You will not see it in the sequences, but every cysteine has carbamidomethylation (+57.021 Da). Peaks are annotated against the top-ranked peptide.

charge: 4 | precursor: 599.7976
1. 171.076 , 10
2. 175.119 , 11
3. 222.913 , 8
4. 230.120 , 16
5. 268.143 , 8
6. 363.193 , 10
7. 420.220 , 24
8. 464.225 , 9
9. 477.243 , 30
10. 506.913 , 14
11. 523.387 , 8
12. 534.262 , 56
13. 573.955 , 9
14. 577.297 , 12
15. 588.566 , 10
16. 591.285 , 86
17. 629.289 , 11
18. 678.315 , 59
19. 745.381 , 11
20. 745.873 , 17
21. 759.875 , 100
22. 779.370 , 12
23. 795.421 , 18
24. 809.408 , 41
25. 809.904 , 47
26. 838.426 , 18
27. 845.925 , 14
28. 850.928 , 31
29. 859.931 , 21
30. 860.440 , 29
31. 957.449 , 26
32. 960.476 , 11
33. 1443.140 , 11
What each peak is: y1 at 175.119, y5-H2O++ at 230.120, y3 at 363.193, y4 at 420.220, y5 at 477.243, b13+++ at 506.913, y6 at 534.262, y7 at 591.285, y8 at 678.315, b13++ at 759.875, y9 at 779.370, b14++ at 809.408, b14++ isotope at 809.904, y17-H2O++ at 845.925, b15-H2O++ at 850.928, b15++ at 859.931, b15++ isotope at 860.440, b9 at 957.449, b18++ at 960.476
Call: MIRAESGPDLRYEVTSGGGGTSR (0.90)
Modified residues: none
Elemental formula: C98H162N32O36S
Intensity explained: 80%
Bond coverage: 10 of 22
Protein match: Desmoplakin (DSP, P15924)
Species: Homo sapiens
Measured neutral mass: 2395.161 Da

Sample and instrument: Sample organism: Homo sapiens. The protease here was trypsin. Acquisition: HCD on Orbitrap Exploris 480.